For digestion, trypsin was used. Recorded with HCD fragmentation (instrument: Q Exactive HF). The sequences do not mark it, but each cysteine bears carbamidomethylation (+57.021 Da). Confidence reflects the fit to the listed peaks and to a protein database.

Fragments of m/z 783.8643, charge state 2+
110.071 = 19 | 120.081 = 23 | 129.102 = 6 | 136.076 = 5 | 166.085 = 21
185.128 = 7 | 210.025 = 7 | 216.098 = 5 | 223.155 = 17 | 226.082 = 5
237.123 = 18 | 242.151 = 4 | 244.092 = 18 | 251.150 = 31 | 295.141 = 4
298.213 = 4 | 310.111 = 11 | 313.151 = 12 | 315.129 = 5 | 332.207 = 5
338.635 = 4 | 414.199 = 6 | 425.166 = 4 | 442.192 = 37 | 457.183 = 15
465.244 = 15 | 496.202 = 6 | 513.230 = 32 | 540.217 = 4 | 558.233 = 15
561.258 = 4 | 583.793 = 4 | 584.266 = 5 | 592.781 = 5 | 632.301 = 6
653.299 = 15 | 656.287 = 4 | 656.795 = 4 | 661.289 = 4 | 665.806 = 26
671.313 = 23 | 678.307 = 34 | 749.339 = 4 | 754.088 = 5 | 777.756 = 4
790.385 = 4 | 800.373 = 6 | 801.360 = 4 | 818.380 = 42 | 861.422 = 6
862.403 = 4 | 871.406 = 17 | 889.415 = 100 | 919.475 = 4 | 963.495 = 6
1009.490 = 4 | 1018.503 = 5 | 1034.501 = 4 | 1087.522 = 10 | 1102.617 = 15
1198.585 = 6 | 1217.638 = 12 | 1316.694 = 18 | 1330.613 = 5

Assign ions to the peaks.
y1+ 166.085
y2+ 237.123
y6+ 678.307
y7+ 749.339
y9+ 1009.490
b3+ 310.111
b4+ 457.183
b5+ 558.233
b6+ 671.313
b7+ 818.380
b8+ 889.415
b10+ 1087.522
b12+ 1330.613
b12++ 665.806
y6-NH3+ 661.289
b5-H2O+ 540.217
b6-H2O+ 653.299
b7-H2O+ 800.373
b8-H2O+ 871.406
b11-NH3++ 592.781
b12-H2O++ 656.795
a7+ 790.385
a8+ 861.422
internal-TN 216.098
internal-NE-H2O 226.082
internal-NE 244.092
internal-PTN-H2O 295.141
internal-PTN 313.151
internal-NEA 315.129
internal-PTNE 442.192
internal-PTNEA 513.230
immonium H 110.071
immonium F 120.081

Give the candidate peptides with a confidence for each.
DGHFTLFAPTNEAF
Reliability: very high, 99%
Close rivals: none close

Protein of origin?
Periostin (POSTN, Q15063), residues 266 to 279.

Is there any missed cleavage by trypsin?
No site was missed.

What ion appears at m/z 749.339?
The peak at m/z 749.339 comes from y7+, that is, the last 7 residues (APTNEAF), charge 1+.

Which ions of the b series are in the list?
b3, b4, b5, b6, b7, b8, b10 and b12.